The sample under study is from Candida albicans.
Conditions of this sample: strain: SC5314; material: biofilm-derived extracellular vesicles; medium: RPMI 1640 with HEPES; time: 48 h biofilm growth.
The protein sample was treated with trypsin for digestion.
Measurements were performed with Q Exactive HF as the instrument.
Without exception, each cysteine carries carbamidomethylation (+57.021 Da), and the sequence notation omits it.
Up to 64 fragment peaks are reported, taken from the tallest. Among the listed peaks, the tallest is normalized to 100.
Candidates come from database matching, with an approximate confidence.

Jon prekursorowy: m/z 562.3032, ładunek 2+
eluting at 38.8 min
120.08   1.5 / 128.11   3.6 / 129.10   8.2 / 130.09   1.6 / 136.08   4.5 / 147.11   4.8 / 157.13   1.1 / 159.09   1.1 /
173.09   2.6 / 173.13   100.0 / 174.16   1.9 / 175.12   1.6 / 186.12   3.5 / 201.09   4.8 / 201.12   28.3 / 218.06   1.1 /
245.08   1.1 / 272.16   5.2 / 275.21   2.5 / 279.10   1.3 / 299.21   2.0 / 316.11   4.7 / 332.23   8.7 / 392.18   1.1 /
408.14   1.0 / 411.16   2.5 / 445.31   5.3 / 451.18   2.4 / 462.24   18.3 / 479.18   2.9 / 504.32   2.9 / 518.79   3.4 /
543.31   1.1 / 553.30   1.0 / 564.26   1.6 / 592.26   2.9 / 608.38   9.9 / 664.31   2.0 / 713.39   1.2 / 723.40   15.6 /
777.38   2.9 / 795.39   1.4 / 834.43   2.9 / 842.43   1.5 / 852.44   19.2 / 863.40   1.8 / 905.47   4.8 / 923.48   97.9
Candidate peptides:
1) SIAEDYLGKK, firm
Molecular formula: C50H82N12O17
Precursor mass error: -0.2 ppm
Share of listed intensity explained: 91%
Precursor neutral mass: 1122.592 Da
Assignments: 129.10: y_1-18, 130.09: y_1-17, 136.08: immonium Y, 147.11: y_1, 173.09: internal AE-28, 173.13: a_2, 186.12: internal GK, 201.09: internal AE, 201.12: b_2, 245.08: internal ED, 272.16: b_3, 275.21: y_2, 279.10: internal DY, 299.21: internal LGK, 316.11: internal AED, 332.23: y_3, 392.18: internal DYL, 408.14: internal EDY, 445.31: y_4, 462.24: y_8^2, 479.18: internal AEDY, 518.79: y_9^2, 553.30: precursor-18^2, 608.38: y_5, 723.40: y_6, 834.43: y_7-18, 852.44: y_7, 905.47: y_8-18, 923.48: y_8